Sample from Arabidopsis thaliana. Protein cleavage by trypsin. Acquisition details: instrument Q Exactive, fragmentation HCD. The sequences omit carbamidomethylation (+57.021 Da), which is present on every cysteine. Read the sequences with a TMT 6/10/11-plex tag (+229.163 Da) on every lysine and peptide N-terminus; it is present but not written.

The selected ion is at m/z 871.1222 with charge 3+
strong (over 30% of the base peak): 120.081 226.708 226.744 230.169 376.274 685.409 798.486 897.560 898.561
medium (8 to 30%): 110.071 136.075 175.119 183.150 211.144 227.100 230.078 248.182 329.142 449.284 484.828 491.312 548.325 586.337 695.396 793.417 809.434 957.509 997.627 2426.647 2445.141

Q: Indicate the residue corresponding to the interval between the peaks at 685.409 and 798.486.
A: gap=113.077; residue=leucine or isoleucine (L/I); residue mass=113.084

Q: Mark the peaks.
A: 376.274 (y1) | 491.312 (y2) | 548.325 (y3) | 695.396 (y4) | 809.434 (y5) | 586.337 (b3) | 685.409 (b4) | 798.486 (b5) | 897.560 (b6) | 230.078 (internal ND) | 329.142 (internal VND) | 120.081 (imm F) | 230.169 (cleaved tag)

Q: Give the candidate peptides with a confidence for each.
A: LENVLVVNDAETEFNFGDK (prob. 0.99)